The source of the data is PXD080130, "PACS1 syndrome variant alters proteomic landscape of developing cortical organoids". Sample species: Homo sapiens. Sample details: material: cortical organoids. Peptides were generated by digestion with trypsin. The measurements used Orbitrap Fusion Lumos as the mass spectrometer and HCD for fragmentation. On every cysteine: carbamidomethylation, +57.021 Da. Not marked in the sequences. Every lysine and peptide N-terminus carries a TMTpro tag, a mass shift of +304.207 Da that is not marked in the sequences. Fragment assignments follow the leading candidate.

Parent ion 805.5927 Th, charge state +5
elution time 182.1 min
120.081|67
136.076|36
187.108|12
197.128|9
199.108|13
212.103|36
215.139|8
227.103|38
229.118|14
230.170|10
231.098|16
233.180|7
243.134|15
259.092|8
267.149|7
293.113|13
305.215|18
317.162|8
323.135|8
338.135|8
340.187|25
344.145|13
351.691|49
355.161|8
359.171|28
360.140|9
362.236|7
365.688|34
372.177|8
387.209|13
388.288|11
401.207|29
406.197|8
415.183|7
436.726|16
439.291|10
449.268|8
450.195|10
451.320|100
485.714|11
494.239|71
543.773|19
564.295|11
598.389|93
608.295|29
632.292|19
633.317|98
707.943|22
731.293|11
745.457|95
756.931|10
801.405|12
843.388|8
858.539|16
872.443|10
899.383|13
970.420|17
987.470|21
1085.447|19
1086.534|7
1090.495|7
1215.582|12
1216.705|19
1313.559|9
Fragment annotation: {"120.081": "imm. F", "136.076": "imm. Y", "199.108": "int. EP-CO", "212.103": "int. PN", "215.139": "int. EI-CO", "227.103": "int. EP", "229.118": "int. VE", "231.098": "int. TE", "243.134": "int. EI", "259.092": "int. EE", "293.113": "int. EY", "305.215": "whole tag", "340.187": "int. PEI", "344.145": "int. DVE", "355.161": "int. PAAD", "359.171": "int. PNF", "360.140": "int. TEE", "362.236": "b1", "372.177": "int. EIE", "406.197": "int. IEY", "415.183": "int. ADVE", "449.268": "b2", "451.320": "y1", "564.295": "b3", "598.389": "y2", "632.292": "int. PEIYE", "633.317": "b4-H3PO4", "731.293": "b4", "745.457": "y3", "801.405": "b6-H3PO4", "858.539": "y4", "872.443": "b7-H3PO4", "899.383": "b6", "970.420": "b7", "987.470": "b8-H3PO4", "1085.447": "b8", "1086.534": "b9-H3PO4", "1215.582": "b10-H3PO4", "1216.705": "y7", "1313.559": "b10"}
Interpretation: GSDS(ph)PAADVEIEYVTEEPEIYEPNFIFFK 99%
Theoretical neutral mass: 4022.9252 Da; Error: +0.5 ppm; Explained intensity: 70%; Source protein: Splicing factor 3B subunit 2 (SF3B2, Q13435); Location: 359-387; Observed mass: 4022.927 Da; Residues the ladder does not order: P5-A6, V9-E10, I11-E22, P23-F25